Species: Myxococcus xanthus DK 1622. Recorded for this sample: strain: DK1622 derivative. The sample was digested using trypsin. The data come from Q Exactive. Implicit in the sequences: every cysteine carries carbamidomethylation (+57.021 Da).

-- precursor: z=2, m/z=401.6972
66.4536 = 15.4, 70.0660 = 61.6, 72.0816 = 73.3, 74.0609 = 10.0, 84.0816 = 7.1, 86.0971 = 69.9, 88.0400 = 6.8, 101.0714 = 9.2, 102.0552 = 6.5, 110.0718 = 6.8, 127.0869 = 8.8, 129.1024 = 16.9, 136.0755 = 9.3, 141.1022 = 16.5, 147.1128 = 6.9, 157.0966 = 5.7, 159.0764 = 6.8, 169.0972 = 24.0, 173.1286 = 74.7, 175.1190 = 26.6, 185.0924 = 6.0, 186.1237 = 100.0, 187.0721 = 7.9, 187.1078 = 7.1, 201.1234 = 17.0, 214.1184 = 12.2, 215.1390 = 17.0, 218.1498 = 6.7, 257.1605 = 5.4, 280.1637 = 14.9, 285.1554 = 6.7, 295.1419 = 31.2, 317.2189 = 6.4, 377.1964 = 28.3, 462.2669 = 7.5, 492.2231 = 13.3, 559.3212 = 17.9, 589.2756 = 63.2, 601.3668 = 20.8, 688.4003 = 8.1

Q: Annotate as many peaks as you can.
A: 186.12 is a2 | 72.08 is imm. V | 589.28 is y5 | 70.07 is imm. P | 295.14 is y5^2 | 377.20 is y3 | 175.12 is y1 | 492.22 is y4 | 214.12 is b2 | 187.07 is int(DA) | 88.04 is imm. D | 159.08 is int(DA-CO)

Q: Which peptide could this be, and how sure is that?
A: NVPDAMR, near certain

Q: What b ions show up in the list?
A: b2.